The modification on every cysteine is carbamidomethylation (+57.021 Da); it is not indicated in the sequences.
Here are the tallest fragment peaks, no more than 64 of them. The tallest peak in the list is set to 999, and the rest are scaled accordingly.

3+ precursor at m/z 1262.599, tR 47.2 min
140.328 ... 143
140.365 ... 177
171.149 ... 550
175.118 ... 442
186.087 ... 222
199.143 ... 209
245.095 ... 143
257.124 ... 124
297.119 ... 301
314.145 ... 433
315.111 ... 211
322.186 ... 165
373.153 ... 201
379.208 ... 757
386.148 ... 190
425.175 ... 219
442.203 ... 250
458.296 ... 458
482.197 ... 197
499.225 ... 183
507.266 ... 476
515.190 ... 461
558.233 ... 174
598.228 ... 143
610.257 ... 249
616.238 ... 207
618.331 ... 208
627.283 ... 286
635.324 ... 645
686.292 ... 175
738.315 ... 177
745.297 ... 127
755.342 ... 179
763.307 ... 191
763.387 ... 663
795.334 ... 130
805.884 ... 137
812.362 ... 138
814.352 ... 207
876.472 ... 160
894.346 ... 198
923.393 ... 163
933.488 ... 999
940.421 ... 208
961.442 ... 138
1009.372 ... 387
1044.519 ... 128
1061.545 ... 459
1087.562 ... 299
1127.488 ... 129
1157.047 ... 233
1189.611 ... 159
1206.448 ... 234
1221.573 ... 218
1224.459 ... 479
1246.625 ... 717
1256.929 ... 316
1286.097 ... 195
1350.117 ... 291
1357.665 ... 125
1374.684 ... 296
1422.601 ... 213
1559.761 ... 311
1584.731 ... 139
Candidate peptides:
#1 PQSPQQRPPLLQQCCN(+0.98)ELHQEEPLCVCPTLK (confidence 0.15)
#2 PQ(+0.98)SPQQRPPLLQQCCNELHQEEPLCVCPTLK (confidence 0.15)
#3 PQSPQQRPPLLQ(+0.98)QCCNELHQEEPLCVCPTLK (confidence 0.05)
#4 PQSPQ(+0.98)QRPPLLQQCCNELHQEEPLCVCPTLK (confidence 0.05)
#5 something else (confidence 0.60)
What each peak is (best match): {"y4": 458.296, "y5": 618.331, "y9": 1087.562, "y13²⁺": 805.884, "b19²⁺": 1157.047, "b22²⁺": 1350.117, "b26²⁺": 1584.731, "precursor-NH3³⁺": 1256.929}

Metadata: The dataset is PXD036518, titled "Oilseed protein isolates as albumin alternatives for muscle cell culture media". Sample conditions: organism: Brassica napus; material: rapeseed protein isolate; extract: alkaline extraction, acid precipitation, soluble at pH 7.2, ultrafiltration 3 kDa. Enzyme: trypsin. Fragmentation: HCD; instrument: Orbitrap Exploris 480.